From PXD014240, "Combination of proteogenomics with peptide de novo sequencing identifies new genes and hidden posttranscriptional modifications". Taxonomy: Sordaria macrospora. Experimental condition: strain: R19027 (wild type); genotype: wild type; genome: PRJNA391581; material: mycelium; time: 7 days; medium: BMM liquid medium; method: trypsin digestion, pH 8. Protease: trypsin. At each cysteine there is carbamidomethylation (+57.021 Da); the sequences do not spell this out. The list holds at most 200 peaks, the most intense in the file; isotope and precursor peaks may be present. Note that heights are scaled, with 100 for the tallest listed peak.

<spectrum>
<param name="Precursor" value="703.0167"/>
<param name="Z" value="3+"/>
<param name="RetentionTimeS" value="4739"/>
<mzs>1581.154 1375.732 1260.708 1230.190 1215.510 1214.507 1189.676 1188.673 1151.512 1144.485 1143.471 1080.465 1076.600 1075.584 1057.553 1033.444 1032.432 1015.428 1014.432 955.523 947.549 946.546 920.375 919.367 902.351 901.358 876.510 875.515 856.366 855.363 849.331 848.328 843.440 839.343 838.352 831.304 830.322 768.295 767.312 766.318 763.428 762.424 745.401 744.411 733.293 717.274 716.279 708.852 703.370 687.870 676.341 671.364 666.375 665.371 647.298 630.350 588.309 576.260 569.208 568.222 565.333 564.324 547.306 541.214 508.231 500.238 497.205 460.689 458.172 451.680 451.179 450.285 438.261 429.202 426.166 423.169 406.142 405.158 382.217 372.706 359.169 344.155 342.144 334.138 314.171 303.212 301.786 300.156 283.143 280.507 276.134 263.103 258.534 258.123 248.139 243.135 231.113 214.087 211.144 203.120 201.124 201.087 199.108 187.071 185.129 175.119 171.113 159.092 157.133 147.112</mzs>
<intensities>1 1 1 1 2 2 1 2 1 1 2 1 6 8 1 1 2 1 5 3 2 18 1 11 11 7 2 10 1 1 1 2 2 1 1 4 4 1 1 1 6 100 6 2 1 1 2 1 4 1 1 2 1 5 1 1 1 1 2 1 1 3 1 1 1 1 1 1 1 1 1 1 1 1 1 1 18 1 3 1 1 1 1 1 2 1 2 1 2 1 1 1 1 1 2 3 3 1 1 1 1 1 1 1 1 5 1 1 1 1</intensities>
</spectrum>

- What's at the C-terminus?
  Arginine [R].

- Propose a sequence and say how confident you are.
  QFM[Oxidation]YFDALEALPTNFKR
Posterior probability: 0.99

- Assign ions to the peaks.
  762.424 is y6, 406.142 is b3-NH3, 946.546 is y8, 919.367 is b7, 875.515 is y7, 1075.584 is y9, 901.358 is b7-H2O, 763.428 is y6 M+1, 745.401 is y6-NH3, 665.371 is y5, 1014.432 is b8-H2O, 175.119 is y1, 831.304 is b6-NH3, 830.322 is b6-H2O, 564.324 is y4, 243.135 is int. LE, 569.208 is b4-NH3, 744.411 is y6-H2O, 1215.510 is b10-NH3, 1214.507 is b10-H2O, 248.139 is a2, 947.549 is y8 M+1, 314.171 is int. ALE, 1143.471 is b9-H2O, 716.279 is b5-NH3, 1188.673 is y10, 848.328 is b6, 876.510 is y7 M+1, 185.129 is int. AL, 426.166 is int. YFD, 201.087 is int. EA, 438.261 is y7^2, 588.309 is int. PTNFK, 171.113 is int. PT-CO, 334.138 is int. FDA, 920.375 is b7 M+1, 666.375 is y5 M+1, 1015.428 is b8-H2O M+1, 263.103 is int. FD, 423.169 is b3, 157.133 is int. AL-CO, 855.363 is b7-CH4SO, 1189.676 is y10 M+1, 303.212 is y2, 199.108 is int. PT, 1144.485 is b9-H2O M+1, 687.870 is y12^2, 405.158 is b3-H2O, 849.331 is b6 M+1, 258.123 is b2-H2O, 497.205 is int. YFDA, 450.285 is y3, 276.134 is b2, 733.293 is b5, 856.366 is b7-CH4SO M+1, 187.071 is int. DA, 372.706 is y6-H2O^2, 568.222 is b4-H2O, 359.169 is b3-CH4SO, 458.172 is int. FM[Oxidation]Y, 300.156 is int. DAL, 211.144 is int. LP